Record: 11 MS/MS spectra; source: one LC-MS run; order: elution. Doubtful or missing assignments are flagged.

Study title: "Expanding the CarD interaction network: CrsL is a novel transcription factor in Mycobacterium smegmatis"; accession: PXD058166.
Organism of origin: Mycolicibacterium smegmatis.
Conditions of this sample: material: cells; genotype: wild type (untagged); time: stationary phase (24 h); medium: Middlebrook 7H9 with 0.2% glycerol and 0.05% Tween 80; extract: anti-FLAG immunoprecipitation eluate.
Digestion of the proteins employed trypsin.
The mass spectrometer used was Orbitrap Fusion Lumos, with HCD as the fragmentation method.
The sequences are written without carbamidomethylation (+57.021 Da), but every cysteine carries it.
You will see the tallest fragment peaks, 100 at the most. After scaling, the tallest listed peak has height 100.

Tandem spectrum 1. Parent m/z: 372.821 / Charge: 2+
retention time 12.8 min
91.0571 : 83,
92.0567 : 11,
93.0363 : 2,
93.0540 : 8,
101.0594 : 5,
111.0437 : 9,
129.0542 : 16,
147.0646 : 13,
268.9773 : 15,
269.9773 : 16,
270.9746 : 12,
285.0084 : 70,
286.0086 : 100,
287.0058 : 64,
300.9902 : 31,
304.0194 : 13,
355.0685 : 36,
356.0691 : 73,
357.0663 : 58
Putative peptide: no confident match

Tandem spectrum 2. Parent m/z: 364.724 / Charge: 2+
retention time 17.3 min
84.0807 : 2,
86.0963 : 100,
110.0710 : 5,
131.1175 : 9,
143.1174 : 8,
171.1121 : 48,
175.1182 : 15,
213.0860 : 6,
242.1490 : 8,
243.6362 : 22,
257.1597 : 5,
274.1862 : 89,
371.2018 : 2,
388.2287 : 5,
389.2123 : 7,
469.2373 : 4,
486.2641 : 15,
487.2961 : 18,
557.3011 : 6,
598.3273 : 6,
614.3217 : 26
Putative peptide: AVAVAAAR - 0.50; alternatively AVALAQR - 0.25; alternatively none of these - 0.25
More than one peptide fits the precursor and some of the fragments.
Assigned peaks under the best match:
- y1, 175.1182
- y4, 388.2287
- y5, 487.2961
- b2, 171.1121
- b3, 242.1490
- y4-17, 371.2018
- a2, 143.1174

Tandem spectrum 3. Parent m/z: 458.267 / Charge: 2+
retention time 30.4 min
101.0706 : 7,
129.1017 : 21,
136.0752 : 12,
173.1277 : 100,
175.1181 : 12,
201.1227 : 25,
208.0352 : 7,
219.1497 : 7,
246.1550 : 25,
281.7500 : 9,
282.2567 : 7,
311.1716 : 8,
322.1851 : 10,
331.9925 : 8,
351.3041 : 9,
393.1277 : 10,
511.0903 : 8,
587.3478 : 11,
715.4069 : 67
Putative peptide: TVGALLDAR - 0.80; alternatively none of these - 0.20
Assigned peaks:
- y1, 175.1181
- y2, 246.1550
- y5, 587.3478
- y7, 715.4069
- b2, 201.1227
- b4-18, 311.1716
- a2, 173.1277

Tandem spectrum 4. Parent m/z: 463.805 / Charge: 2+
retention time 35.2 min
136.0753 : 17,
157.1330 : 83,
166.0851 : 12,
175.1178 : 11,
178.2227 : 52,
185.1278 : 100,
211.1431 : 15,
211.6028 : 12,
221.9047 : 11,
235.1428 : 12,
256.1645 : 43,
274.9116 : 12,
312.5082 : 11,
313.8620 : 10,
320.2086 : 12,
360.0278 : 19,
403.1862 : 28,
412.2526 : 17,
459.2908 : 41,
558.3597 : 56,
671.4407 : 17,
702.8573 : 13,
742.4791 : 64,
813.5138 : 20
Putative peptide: LAAIVGAIAK - 0.95
Intensity explained: 62% | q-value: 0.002
Assigned peaks:
- y5, 459.2908
- y6, 558.3597
- y7, 671.4407
- y8, 742.4791
- y9, 813.5138
- b2, 185.1278
- b3, 256.1645
- a2, 157.1330

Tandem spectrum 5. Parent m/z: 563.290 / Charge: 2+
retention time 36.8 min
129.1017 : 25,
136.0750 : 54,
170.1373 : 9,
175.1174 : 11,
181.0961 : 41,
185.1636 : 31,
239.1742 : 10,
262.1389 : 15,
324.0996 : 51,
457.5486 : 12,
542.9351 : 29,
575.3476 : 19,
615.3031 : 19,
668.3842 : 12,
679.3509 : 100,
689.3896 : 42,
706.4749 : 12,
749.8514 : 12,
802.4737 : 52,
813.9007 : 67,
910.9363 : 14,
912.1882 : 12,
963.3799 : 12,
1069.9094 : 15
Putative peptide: YCINSISLR - 0.90
Intensity explained: 34% | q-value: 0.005
Assigned peaks:
- y1, 175.1174
- y5, 575.3476
- y6, 689.3896
- y7, 802.4737
- b2, 324.0996
- imm(Y), 136.0750

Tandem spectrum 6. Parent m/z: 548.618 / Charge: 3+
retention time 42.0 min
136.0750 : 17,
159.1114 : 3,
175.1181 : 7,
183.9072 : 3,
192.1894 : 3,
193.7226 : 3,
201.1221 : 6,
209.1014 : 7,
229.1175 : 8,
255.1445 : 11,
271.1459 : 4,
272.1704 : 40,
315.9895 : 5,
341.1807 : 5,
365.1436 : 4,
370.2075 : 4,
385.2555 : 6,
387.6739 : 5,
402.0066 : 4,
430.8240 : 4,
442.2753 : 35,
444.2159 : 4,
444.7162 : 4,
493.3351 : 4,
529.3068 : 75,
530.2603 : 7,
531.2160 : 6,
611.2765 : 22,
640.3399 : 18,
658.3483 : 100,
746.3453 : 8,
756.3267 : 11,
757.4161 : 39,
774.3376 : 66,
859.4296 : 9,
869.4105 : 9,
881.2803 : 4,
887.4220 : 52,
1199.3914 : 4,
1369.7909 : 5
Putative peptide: TGVDGLDGTRETGLPR - 0.50; alternatively none of these - 0.50
Assigned peaks:
- y1, 175.1181
- y2, 272.1704
- y3, 385.2555
- y4, 442.2753
- y2-17, 255.1445

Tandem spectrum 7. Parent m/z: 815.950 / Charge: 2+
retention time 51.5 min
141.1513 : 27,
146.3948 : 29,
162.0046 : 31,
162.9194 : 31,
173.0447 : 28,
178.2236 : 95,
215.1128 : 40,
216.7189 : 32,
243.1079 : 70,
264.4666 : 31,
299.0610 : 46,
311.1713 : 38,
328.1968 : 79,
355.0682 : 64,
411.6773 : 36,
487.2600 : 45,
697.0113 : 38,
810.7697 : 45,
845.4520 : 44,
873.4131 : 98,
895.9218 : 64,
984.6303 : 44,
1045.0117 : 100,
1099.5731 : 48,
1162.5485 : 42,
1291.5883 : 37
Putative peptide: VLTFALISNNAGPTGR - 0.60; alternatively none of these - 0.40
Assigned peaks:
- y5, 487.2600
- y9, 873.4131
- y11, 1099.5731
- y2-17, 215.1128

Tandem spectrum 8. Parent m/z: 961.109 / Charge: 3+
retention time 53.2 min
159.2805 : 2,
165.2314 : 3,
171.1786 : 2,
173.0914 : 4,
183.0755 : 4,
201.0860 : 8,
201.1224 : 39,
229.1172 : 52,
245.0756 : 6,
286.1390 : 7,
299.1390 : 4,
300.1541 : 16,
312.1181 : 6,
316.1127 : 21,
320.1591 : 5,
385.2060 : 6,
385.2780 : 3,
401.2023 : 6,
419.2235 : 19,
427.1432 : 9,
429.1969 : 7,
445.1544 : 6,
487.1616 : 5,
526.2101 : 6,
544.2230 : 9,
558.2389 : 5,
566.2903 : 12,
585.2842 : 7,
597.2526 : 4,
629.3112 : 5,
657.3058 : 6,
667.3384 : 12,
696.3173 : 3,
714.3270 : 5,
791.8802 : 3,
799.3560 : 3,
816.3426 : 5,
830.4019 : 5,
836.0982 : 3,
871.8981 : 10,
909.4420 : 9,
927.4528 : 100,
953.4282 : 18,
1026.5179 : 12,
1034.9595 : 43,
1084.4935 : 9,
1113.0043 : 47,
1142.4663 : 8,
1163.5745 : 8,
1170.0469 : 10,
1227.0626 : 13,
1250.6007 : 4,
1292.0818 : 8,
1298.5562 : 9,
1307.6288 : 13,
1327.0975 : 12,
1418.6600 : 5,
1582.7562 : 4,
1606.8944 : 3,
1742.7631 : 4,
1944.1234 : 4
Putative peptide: not identified

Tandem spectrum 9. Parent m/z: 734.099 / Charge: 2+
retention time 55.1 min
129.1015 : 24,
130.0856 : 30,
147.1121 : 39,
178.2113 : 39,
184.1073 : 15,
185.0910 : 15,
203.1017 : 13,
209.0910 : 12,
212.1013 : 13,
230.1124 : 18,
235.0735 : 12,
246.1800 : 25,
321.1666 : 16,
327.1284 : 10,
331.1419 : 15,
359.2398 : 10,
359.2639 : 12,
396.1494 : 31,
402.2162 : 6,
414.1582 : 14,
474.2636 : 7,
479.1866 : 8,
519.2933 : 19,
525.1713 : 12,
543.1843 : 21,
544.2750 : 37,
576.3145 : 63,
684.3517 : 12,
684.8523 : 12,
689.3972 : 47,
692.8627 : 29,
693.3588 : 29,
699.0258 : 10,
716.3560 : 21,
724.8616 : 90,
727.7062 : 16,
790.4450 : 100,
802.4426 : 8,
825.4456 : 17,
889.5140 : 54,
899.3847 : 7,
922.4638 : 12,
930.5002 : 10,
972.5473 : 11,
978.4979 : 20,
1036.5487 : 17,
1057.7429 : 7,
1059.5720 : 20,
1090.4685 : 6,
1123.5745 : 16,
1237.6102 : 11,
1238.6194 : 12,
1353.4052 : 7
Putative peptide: none found

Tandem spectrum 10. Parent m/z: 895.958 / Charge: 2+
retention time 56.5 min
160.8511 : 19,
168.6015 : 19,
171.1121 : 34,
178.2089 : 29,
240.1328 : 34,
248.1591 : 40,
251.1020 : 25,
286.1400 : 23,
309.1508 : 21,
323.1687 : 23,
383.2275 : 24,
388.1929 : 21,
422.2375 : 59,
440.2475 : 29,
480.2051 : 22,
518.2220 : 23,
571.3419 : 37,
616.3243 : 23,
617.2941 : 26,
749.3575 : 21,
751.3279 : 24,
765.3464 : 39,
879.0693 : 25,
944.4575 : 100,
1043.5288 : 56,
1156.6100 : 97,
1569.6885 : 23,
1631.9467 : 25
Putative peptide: SYLDGVIVPVAMQENR - 0.90
Intensity explained: 37% | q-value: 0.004
Assigned peaks:
- y8, 944.4575
- y9, 1043.5288
- y10, 1156.6100
- b2, 251.1020
- b5-18, 518.2220
- b6-18, 617.2941
- int LDG, 286.1400

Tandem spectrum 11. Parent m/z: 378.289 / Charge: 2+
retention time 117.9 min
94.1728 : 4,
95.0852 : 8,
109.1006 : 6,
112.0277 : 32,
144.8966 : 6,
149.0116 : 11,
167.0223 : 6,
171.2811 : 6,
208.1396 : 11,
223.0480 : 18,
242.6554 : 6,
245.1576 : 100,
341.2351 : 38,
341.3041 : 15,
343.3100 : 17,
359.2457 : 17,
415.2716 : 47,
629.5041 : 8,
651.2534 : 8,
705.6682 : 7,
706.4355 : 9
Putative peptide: not identified